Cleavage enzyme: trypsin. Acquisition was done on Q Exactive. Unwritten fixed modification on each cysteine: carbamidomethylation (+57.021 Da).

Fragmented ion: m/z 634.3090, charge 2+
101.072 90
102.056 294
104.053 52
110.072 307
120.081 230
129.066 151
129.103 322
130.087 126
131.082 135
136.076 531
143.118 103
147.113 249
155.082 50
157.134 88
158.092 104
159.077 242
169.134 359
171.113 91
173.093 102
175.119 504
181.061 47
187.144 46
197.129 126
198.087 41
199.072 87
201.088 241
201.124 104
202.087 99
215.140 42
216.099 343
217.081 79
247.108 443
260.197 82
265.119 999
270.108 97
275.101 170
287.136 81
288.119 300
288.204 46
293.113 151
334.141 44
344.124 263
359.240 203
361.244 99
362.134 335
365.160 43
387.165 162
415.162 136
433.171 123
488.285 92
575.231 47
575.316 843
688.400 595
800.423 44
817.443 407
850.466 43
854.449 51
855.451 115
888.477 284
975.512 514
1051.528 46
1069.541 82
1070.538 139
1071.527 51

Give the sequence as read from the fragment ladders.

Charge 2+ and m/z 634.3090 put the neutral mass of the precursor at 1266.603 Da.

y series (read from the C-terminus; start 19.018, water plus a proton):
y1 175.119: +156.101 = R
y2 288.204: +113.085 = L/I
y3 359.240: +71.036 = A
y4 488.285: +129.045 = E
y5 575.316: +87.031 = S
y6 688.400: +113.084 = L/I
y7 817.443: +129.043 = E
y8 888.477: +71.034 = A
y9 975.512: +87.035 = S
Whole peptide (MH+) minus the last y ion: 292.10 = a gap that fits E + Y (order open)

These singly charged ions give only part of the sequence: [gap 292.10]SAELSEALR. L is written for L/I.

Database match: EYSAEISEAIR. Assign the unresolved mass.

292.10: EY, 292.106 by calculation
Calculated mass 1266.609 Da; observed 1266.603 Da.

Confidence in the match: strong
Annotated peaks:
102.056 a_1+
131.082 SA-CO internal
136.076 imm Y
158.092 y_1-NH3+
159.077 SA internal
173.093 AE-CO internal
175.119 y_1+
199.072 SE-H2O internal
201.088 AE internal
201.124 IS internal
217.081 SE internal
265.119 a_2+
270.108 SAE-H2O internal
275.101 b_2-H2O+
288.119 SAE internal
288.204 y_2+
293.113 b_2+
359.240 y_3+
362.134 b_3-H2O+
433.171 b_4-H2O+
488.285 y_4+
575.316 y_5+
688.400 y_6+
800.423 y_7-NH3+
817.443 y_7+
888.477 y_8+
975.512 y_9+